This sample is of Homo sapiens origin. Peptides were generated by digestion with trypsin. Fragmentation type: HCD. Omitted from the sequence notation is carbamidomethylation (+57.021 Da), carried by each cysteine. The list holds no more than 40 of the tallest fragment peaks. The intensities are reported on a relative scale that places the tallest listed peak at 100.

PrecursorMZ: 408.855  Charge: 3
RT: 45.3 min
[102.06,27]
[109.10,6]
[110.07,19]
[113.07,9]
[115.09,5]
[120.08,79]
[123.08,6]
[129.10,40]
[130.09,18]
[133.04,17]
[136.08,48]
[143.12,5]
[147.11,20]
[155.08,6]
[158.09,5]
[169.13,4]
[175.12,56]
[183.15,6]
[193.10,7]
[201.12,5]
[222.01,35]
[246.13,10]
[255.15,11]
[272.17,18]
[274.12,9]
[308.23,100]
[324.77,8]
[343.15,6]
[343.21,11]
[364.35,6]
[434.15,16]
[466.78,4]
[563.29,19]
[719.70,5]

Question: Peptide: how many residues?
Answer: 10 residues in total.

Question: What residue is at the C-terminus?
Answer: Arginine [R].

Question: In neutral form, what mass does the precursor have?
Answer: 1223.543 Da, calculated as (m/z − 1.00728) × 3.

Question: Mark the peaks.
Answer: y1 +R (175.12); y2 +P (272.17); y3 +A (343.21); y5 +GY (563.29); b2 +CL (274.12); b3 +C (434.15); y1-NH3 (158.09); y2-NH3 (255.15); a1 (133.04); a2 (246.13); imm(E) (102.06); imm(Y) (136.08)

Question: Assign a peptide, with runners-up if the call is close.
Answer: {"CLCVEGYAPR": "near certain"}

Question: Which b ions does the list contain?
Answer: b2 and b3.

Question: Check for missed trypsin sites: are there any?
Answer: No site was missed.

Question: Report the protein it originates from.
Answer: Prolow-density lipoprotein receptor-related protein 1 (LRP1, Q07954), residues 3005 to 3014.